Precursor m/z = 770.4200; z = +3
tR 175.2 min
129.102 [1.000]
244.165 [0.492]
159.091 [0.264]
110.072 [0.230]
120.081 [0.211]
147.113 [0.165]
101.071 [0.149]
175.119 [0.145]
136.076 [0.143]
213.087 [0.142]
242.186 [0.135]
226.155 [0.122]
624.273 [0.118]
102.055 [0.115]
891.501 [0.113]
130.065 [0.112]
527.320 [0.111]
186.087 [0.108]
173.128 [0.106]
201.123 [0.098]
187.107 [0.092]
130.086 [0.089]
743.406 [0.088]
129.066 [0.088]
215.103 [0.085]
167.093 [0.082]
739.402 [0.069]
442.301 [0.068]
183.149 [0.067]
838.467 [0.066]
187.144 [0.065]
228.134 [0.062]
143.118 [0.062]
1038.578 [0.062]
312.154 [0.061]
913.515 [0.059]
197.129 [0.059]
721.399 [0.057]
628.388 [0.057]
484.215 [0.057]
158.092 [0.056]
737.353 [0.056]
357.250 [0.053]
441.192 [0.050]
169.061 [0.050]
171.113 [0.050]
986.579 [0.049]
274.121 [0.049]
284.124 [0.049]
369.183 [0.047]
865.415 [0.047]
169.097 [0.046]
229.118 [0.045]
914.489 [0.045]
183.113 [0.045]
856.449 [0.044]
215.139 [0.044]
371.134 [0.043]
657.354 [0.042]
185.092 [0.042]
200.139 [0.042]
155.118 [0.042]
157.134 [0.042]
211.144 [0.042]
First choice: VDIKAPDVEGQ[Deamidated]GLDWSLKIPK
Match probability: 45%
Runners-up: VDIKAPDVEGQGLDWSLKIPK at M+1 (40%)
Deamidation and a 13C precursor both add about 1 Da.
Protein's organism: Homo sapiens | Measured neutral mass: 2308.238 Da
Peak identities (first sequence): 102.06 (imm. E) | 129.10 (y1-18) | 130.09 (y1-17) | 147.11 (y1) | 159.09 (imm. W) | 187.11 (a2) | 215.10 (b2) | 226.16 (y2-18) | 244.17 (y2) | 284.12 (int APD) | 312.15 (int PDV) | 357.25 (y3) | 442.30 (int SLKI) | 527.32 (b5) | 739.40 (b7) | 838.47 (b8)

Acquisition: Sample: Homo sapiens. Conditions of this sample: material: peripheral blood mononuclear cells; treatment: inflammatory stimulation; extract: cytoplasmic protein fraction; method: Q Exactive, shotgun LC-MS/MS. Digest: trypsin. Spectra were acquired by HCD fragmentation.